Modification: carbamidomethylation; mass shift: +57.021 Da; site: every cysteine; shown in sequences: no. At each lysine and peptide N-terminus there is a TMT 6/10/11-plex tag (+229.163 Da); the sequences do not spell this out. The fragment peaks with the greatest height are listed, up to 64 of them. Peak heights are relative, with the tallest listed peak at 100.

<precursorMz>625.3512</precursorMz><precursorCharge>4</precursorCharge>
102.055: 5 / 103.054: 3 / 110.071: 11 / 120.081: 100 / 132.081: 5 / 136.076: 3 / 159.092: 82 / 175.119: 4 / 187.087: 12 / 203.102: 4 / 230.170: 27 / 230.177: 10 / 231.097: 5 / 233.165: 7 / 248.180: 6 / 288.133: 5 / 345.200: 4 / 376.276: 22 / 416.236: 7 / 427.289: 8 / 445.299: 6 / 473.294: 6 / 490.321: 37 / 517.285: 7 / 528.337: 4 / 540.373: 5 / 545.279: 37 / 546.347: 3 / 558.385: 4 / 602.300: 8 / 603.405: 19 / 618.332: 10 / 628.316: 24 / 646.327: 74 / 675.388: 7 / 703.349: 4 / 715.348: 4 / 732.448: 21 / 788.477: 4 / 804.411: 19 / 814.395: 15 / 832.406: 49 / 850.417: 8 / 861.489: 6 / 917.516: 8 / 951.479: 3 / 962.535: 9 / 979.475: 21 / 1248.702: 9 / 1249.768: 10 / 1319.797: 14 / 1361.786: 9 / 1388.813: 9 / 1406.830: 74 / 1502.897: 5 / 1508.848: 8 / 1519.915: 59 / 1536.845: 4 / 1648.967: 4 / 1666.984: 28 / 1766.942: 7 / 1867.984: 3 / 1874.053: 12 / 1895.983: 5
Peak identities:
y(1) +K 376.276
y(2) +N 490.321
y(3) +L 603.405
y(4) +E 732.448
y(5) +E 861.489
y(6) +T 962.535
y(7) +K 1319.797
y(8) +S 1406.830
y(9) +L 1519.915
y(10) +F 1666.984
b(1) +D 345.200
b(2) +A 416.236
b(3) +E 545.279
b(4) +T 646.327
b(5) +W 832.406
b(6) +F 979.475
b(9) +LSK 1536.845
b(11) +TE 1766.942
b(12) +E 1895.983
y(2)-NH3 473.294
y(8)-H2O 1388.813
y(9)-NH3 1502.897
y(10)-H2O 1648.967
b(4)-H2O 628.316
b(5)-H2O 814.395
a(3) 517.285
a(4) 618.332
a(5) 804.411
a(6) 951.479
a(9) 1508.848
a(12) 1867.984
int ET-CO 203.102
int ET 231.097
int TW 288.133
int SK-H2O 427.289
int SK 445.299
int SKT-H2O 528.337
int LSK-H2O 540.373
int SKT 546.347
int LSK 558.385
int SKTE 675.388
immonium E 102.055
immonium F 120.081
immonium W 159.092
tag ion 230.170
Proposed peptide: DAETWFLSKTEELNK (0.99)
Mods: only the fixed ones | Elemental formula: C105[13C]12H183N22[15N]3O34 | Bonds covered: 14 of 14 | Source protein: Keratin, type I cytoskeletal 16 (KRT16, P08779) | Residues: 303-317 | Species: Homo sapiens | Residues whose order the peaks leave open: none

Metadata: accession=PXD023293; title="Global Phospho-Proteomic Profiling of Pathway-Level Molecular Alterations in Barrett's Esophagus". The sample is from Homo sapiens. Digestion of the proteins employed trypsin. Analysis was carried out on Q Exactive HF-X. The software merged each recognised isotope cluster into one peak at charge 1.